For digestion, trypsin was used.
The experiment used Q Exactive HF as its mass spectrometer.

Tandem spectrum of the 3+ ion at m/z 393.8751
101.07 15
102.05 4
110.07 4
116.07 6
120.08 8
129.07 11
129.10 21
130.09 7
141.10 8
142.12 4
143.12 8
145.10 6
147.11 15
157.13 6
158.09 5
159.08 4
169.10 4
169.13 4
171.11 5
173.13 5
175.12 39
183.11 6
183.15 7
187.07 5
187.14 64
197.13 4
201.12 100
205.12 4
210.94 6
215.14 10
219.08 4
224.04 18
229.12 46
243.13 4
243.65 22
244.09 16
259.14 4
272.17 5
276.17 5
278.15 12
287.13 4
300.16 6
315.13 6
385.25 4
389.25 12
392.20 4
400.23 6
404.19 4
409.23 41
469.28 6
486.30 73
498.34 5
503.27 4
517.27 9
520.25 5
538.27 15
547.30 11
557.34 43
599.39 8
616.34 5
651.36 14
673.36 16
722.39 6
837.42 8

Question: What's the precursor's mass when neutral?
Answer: 1178.603 Da, obtained as 3 × (m/z − 1.00728).

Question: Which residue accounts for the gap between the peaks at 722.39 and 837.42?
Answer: Between the peaks lies a gap of 115.03, matching aspartate (D), for which the residue mass is 115.03.

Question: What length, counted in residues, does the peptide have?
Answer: Peptide length = 11 residues.

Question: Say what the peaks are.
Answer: Imm-E (102.05), Imm-H (110.07), y1-NH3 (158.09), y1 (175.12), a2 (187.14), b2-H2O (197.13), y3^2 (205.12), b2 (215.14), internal GAD (244.09), internal DAL (300.16), internal GADA (315.13), y3-NH3 (392.20), y3 (409.23), y4 (538.27), y5 (651.36), y6 (722.39), y7 (837.42)

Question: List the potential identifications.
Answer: TLGADALEPHR, high, 99%

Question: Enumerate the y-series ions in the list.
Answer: y1, y3, y4, y5, y6 and y7.